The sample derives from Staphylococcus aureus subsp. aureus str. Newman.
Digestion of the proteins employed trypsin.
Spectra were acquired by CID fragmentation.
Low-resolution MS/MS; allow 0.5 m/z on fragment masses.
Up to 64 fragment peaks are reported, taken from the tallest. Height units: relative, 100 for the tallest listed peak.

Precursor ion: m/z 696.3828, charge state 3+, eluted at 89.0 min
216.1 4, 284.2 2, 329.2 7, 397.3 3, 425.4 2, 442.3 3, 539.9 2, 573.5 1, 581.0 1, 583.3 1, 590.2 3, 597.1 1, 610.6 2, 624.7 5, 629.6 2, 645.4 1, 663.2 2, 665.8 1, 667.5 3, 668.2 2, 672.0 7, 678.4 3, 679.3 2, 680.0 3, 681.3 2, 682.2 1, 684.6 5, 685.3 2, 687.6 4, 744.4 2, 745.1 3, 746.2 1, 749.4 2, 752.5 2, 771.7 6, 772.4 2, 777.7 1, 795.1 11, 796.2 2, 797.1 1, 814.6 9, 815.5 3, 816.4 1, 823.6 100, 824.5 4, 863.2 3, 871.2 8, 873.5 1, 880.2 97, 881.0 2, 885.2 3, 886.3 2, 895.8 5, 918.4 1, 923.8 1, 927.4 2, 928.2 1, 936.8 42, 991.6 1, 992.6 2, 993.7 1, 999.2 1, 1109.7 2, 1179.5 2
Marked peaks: 680.0 y12^2; 744.4 y13^2 +E; 795.1 y14^2 +T; 823.6 y15^2 +G; 880.2 y16^2 +I; 936.8 y17^2 +I; 216.1 b2 +TN; 329.2 b3 +I; 442.3 b4 +I; 814.6 y15-H2O^2
Peptide matches:
1) TNIIGTENVLQSAIHQNVK[Label:13C(6)15N(2)]	0.99
Formula: C83[13C]6H151N25[15N]2O30 | Monoisotopic mass: 2086.1262 Da | Precursor error: +0.2 ppm | Bond coverage: 6 of 18 | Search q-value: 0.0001 | Protein: UDP-glucose 4-epimerase (capE, A0A0H3K6B9) | Location: 99-117 | Organism: Staphylococcus aureus | Order not fixed by the main ion series: T1-N2, N8-K19